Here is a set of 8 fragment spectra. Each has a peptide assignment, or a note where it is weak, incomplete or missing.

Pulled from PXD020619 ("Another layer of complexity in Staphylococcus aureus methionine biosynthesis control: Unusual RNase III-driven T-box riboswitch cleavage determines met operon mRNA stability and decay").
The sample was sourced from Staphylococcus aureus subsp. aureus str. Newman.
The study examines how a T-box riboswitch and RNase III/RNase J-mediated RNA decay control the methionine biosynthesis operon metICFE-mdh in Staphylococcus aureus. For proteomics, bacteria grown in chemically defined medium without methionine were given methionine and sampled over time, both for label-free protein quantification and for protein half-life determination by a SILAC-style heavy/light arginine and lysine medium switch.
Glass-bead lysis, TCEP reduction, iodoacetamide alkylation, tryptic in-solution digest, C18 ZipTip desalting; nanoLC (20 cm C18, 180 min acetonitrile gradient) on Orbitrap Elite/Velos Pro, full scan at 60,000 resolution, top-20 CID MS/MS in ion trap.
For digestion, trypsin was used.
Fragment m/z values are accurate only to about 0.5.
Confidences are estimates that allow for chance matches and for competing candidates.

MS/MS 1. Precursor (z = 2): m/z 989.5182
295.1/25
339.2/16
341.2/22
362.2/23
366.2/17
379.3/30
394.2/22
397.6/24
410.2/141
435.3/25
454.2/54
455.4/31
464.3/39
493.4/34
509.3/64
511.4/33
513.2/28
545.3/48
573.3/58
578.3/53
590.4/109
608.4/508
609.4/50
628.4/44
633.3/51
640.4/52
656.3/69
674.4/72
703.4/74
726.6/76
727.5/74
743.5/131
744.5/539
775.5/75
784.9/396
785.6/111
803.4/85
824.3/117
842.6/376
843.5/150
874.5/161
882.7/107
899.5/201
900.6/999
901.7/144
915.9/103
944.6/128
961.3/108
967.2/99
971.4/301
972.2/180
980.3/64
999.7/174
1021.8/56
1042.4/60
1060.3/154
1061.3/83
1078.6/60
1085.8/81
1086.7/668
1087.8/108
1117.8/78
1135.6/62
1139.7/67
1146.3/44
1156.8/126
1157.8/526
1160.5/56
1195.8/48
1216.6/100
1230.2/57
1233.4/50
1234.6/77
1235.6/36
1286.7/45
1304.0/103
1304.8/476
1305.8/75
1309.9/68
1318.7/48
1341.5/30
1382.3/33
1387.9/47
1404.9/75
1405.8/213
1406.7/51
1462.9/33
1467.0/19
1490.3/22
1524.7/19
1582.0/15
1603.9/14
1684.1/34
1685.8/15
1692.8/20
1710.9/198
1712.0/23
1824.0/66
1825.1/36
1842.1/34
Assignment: FFDYTFASVGVK(+8.01)PNELK(+8.01)
P(correct): 99%
Assigned peaks: 511.4 (y4+) | 608.4 (y5+) | 744.5 (y6+) | 843.5 (y7+) | 900.6 (y8+) | 999.7 (y9+) | 1086.7 (y10+) | 1157.8 (y11+) | 1304.8 (y12+) | 1405.8 (y13+) | 784.9 (y14++) | 842.6 (y15++) | 915.9 (y16++) | 295.1 (b2+) | 410.2 (b3+) | 573.3 (b4+) | 674.4 (b5+) | 1078.6 (b9+) | 1135.6 (b10+) | 1234.6 (b11+) | 1710.9 (b15+) | 1824.0 (b16+) | 379.3 (y3-H2O+) | 493.4 (y4-H2O+) | 590.4 (y5-H2O+) | 726.6 (y6-H2O+) | 882.7 (y8-H2O+) | 1139.7 (y11-H2O+) | 1387.9 (y13-H2O+) | 656.3 (b5-H2O+) | 803.4 (b6-H2O+) | 874.5 (b7-H2O+) | 1216.6 (b11-H2O+) | 1692.8 (b15-H2O+) | 545.3 (a4+) | 609.4 (y5+ iso1) | 901.7 (y8+ iso1) | 1087.8 (y10+ iso1) | 1235.6 (b11+ iso1) | 1305.8 (y12+ iso1) | 1406.7 (y13+ iso1) | 1712.0 (b15+ iso1) | 1825.1 (b16+ iso1)

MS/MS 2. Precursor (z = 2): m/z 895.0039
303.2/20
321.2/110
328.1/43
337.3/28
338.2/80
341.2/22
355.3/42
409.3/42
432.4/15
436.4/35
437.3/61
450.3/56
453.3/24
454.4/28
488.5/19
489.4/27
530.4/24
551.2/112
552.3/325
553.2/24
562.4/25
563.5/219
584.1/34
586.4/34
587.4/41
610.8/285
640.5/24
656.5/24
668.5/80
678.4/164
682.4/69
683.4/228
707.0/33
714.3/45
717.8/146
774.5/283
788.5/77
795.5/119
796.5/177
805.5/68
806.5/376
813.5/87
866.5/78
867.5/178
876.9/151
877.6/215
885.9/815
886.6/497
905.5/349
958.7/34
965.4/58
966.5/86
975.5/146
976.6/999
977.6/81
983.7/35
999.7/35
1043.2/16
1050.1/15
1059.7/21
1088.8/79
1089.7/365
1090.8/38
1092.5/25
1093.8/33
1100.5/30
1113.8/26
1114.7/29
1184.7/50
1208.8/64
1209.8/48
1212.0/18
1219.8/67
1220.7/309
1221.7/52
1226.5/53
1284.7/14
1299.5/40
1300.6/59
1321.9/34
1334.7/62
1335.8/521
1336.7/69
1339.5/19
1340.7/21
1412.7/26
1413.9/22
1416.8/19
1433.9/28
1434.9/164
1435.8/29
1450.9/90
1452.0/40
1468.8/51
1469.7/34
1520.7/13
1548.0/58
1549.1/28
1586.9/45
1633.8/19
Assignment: QLLVDMIAVQDLEK(+8.01)R(+10.01)
P(correct): 99%
Assigned peaks: 321.2 (y2+) | 450.3 (y3+) | 563.5 (y4+) | 678.4 (y5+) | 806.5 (y6+) | 905.5 (y7+) | 976.6 (y8+) | 1089.7 (y9+) | 1220.7 (y10+) | 610.8 (y10++) | 1335.8 (y11+) | 668.5 (y11++) | 1434.9 (y12+) | 717.8 (y12++) | 1548.0 (y13+) | 774.5 (y13++) | 355.3 (b3+) | 454.4 (b4+) | 813.5 (b7+) | 983.7 (b9+) | 1468.8 (b13+) | 432.4 (y3-H2O+) | 788.5 (y6-H2O+) | 958.7 (y8-H2O+) | 1416.8 (y12-H2O+) | 337.3 (b3-H2O+) | 338.2 (b3-NH3+) | 436.4 (b4-H2O+) | 437.3 (b4-NH3+) | 551.2 (b5-H2O+) | 552.3 (b5-NH3+) | 682.4 (b6-H2O+) | 683.4 (b6-NH3+) | 795.5 (b7-H2O+) | 796.5 (b7-NH3+) | 866.5 (b8-H2O+) | 867.5 (b8-NH3+) | 966.5 (b9-NH3+) | 1093.8 (b10-H2O+) | 1208.8 (b11-H2O+) | 1321.9 (b12-H2O+) | 1450.9 (b13-H2O+) | 1586.9 (b14-H2O+) | 885.9 (precursor-H2O++) | 553.2 (b5-NH3+ iso1) | 977.6 (y8+ iso1) | 1090.8 (y9+ iso1) | 1221.7 (y10+ iso1) | 1336.7 (y11+ iso1) | 1435.8 (y12+ iso1) | 1469.7 (b13+ iso1) | 1549.1 (y13+ iso1)

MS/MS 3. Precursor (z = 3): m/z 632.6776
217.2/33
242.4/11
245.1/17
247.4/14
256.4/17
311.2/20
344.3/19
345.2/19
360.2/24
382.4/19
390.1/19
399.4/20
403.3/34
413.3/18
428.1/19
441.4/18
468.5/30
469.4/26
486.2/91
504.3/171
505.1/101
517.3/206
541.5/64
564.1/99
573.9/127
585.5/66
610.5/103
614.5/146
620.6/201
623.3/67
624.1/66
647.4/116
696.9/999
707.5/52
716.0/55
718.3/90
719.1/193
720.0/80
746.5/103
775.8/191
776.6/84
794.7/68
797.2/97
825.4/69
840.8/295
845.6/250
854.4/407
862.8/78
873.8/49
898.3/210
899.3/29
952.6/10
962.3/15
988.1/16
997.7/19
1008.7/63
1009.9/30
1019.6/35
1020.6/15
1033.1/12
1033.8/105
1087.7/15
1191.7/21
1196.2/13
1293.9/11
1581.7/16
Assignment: GMDTVVFIPSIIHPSFK(+8.01)
P(correct): 99%
Assigned peaks: 623.3 (y5+) | 1033.8 (y9+) | 517.3 (y9++) | 573.9 (y10++) | 1293.9 (y11+) | 647.4 (y11++) | 696.9 (y12++) | 746.5 (y13++) | 797.2 (y14++) | 854.4 (y15++) | 504.3 (b5+) | 468.5 (y4-H2O+) | 585.5 (b6-H2O+) | 862.8 (b16-H2O++) | 486.2 (y4+ or b5-H2O+) | 845.6 (y15-H2O++ or b8-H2O+)

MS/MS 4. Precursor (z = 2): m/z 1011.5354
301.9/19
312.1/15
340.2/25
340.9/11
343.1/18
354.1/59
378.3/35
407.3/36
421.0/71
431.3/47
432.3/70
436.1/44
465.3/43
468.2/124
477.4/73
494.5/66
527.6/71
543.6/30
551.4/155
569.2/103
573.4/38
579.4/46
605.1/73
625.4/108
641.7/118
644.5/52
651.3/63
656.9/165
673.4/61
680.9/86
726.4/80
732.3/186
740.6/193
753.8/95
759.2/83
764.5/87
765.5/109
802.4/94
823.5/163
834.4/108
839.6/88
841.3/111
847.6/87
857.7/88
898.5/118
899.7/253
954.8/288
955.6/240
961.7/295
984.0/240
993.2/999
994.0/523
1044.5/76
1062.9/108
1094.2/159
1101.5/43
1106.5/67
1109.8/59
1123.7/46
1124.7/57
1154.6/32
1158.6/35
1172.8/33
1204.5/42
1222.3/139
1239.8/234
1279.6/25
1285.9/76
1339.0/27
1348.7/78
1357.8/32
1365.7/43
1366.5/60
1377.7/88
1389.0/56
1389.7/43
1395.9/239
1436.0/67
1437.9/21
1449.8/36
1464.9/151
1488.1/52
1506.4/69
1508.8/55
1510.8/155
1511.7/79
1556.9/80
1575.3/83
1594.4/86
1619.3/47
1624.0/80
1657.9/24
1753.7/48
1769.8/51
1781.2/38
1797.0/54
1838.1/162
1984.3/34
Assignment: GEVLLDGVNILELEVDER(+10.01)
P(correct): 70%
Assigned peaks: 899.7 (y7+) | 1239.8 (y10+) | 1339.0 (y11+) | 1395.9 (y12+) | 1510.8 (y13+) | 1624.0 (y14+) | 1123.7 (b11+) | 1365.7 (b13+) | 1838.1 (b17+) | 1377.7 (y12-H2O+) | 494.5 (b5-H2O+) | 765.5 (b8-H2O+) | 1348.7 (b13-NH3+) | 1511.7 (y13+ iso1)

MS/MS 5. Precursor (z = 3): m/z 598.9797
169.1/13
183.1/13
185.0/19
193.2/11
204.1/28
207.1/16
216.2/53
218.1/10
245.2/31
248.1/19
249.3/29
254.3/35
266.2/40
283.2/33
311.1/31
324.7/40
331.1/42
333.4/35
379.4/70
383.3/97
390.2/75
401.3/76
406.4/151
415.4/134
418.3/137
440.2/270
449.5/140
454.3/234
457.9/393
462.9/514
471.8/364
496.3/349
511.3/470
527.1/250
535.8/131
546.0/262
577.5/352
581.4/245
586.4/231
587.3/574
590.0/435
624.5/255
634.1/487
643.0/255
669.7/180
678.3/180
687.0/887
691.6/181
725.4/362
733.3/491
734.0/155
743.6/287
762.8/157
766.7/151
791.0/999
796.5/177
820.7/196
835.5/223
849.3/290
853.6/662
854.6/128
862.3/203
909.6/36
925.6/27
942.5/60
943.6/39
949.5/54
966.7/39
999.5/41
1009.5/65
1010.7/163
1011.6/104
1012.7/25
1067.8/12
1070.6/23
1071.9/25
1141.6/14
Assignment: AYGAHNNTLGATLAGEVK(+8.01)
P(correct): 99%
Assigned peaks: 254.3 (y2+) | 383.3 (y3+) | 440.2 (y4+) | 511.3 (y5+) | 624.5 (y6+) | 725.4 (y7+) | 796.5 (y8+) | 853.6 (y9+) | 966.7 (y10+) | 415.4 (b8++) | 942.5 (b9+) | 471.8 (b9++) | 999.5 (b10+) | 1070.6 (b11+) | 535.8 (b11++) | 586.4 (b12++) | 643.0 (b13++) | 678.3 (b14++) | 835.5 (y9-H2O+) | 418.3 (y9-H2O++) | 743.6 (y15-H2O++) | 462.9 (b9-H2O++) | 577.5 (b12-H2O++) | 634.1 (b13-H2O++) | 854.6 (y9+ iso1) | 943.6 (b9+ iso1)

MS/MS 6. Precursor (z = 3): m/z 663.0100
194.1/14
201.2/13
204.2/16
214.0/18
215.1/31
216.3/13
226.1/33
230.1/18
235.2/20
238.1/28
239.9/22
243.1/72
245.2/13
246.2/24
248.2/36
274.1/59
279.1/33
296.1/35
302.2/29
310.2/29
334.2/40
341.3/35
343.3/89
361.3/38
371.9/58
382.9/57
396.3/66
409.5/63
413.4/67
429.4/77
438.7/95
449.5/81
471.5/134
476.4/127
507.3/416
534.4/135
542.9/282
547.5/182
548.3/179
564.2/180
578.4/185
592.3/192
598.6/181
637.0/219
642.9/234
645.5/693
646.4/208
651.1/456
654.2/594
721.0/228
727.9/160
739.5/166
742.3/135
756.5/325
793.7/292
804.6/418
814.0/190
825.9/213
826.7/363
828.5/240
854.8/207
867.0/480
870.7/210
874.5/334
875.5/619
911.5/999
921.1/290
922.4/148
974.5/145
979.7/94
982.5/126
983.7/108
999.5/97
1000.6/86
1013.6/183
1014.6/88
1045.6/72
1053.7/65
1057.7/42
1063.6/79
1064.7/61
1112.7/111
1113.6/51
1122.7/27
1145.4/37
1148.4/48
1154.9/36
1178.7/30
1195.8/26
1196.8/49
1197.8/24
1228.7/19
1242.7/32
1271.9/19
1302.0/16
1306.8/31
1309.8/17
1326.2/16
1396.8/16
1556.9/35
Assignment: unidentified

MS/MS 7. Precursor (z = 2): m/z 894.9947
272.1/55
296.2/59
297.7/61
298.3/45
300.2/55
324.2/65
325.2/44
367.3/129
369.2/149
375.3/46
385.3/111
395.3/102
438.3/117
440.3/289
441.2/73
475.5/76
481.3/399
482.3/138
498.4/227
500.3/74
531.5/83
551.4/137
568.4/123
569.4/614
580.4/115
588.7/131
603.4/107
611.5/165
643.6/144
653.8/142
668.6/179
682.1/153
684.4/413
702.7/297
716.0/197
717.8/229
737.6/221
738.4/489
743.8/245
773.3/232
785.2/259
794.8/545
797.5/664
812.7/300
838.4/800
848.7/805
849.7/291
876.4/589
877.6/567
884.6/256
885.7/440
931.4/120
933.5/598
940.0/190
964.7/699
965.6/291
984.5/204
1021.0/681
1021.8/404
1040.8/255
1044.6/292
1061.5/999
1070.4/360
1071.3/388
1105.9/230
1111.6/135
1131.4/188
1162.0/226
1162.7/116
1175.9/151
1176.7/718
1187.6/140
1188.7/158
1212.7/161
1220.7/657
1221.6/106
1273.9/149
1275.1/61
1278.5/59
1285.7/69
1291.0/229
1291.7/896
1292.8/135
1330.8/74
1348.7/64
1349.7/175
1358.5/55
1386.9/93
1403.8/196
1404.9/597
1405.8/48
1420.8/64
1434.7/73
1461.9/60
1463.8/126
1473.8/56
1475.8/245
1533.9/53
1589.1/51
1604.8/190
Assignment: ISLALDDQK(+8.01)LDEAAIR(+10.01)
P(correct): 99%
Assigned peaks: 298.3 (y2+) | 369.2 (y3+) | 440.3 (y4+) | 569.4 (y5+) | 684.4 (y6+) | 797.5 (y7+) | 933.5 (y8+) | 1061.5 (y9+) | 531.5 (y9++) | 1176.7 (y10+) | 1291.7 (y11+) | 1404.9 (y12+) | 1475.8 (y13+) | 738.4 (y13++) | 1589.1 (y14+) | 385.3 (b4+) | 498.4 (b5+) | 1220.7 (b11+) | 1349.7 (b12+) | 1420.8 (b13+) | 1604.8 (b15+) | 551.4 (y5-H2O+) | 1044.6 (y9-NH3+) | 296.2 (b3-H2O+) | 367.3 (b4-H2O+) | 1403.8 (b13-NH3+) | 1473.8 (b14-H2O+) | 1463.8 (a14+) | 838.4 (y15++ or b8-H2O+) | 885.7 (precursor-H2O++) | 441.2 (y4+ iso1) | 1221.6 (b11+ iso1) | 1292.8 (y11+ iso1) | 1405.8 (y12+ iso1)

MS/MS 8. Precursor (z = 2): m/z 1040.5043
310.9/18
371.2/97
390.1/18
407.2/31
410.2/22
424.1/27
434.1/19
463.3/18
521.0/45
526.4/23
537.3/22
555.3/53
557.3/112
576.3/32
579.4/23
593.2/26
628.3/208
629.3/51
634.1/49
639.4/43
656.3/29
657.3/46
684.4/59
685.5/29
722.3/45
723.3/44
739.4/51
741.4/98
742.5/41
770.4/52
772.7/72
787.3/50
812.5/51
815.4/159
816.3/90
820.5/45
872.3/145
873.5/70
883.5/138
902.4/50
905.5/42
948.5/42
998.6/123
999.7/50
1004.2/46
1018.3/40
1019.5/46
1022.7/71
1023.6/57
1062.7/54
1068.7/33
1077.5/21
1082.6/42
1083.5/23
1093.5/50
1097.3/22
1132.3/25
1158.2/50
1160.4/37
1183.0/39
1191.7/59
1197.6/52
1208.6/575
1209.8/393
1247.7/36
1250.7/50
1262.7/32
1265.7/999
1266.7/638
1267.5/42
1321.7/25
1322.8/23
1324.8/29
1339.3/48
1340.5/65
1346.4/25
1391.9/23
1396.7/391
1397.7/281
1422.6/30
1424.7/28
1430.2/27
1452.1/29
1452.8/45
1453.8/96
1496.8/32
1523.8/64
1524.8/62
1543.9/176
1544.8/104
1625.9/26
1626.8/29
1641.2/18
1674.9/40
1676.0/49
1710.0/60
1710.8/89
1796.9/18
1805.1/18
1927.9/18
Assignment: LYEMFMGPLDAAIAWSEK(+8.01)
P(correct): 99%
Assigned peaks: 371.2 (y3+) | 557.3 (y4+) | 628.3 (y5+) | 741.4 (y6+) | 812.5 (y7+) | 883.5 (y8+) | 998.6 (y9+) | 1208.6 (y11+) | 1265.7 (y12+) | 1396.7 (y13+) | 1543.9 (y14+) | 1674.9 (y15+) | 537.3 (b4+) | 684.4 (b5+) | 815.4 (b6+) | 872.3 (b7+) | 1082.6 (b9+) | 1197.6 (b10+) | 1452.8 (b13+) | 1523.8 (b14+) | 1710.0 (b15+) | 1796.9 (b16+) | 1093.5 (y10-H2O+) | 1191.7 (y11-NH3+) | 1247.7 (y12-H2O+) | 1250.7 (b11-H2O+) | 1321.7 (b12-H2O+) | 656.3 (a5+) | 787.3 (a6+) | 1424.7 (a13+) | 629.3 (y5+ iso1) | 685.5 (b5+ iso1) | 742.5 (y6+ iso1) | 816.3 (b6+ iso1) | 873.5 (b7+ iso1) | 999.7 (y9+ iso1) | 1083.5 (b9+ iso1) | 1209.8 (y11+ iso1) | 1266.7 (y12+ iso1) | 1322.8 (b12-H2O+ iso1) | 1397.7 (y13+ iso1) | 1524.8 (b14+ iso1) | 1544.8 (y14+ iso1) | 1676.0 (y15+ iso1)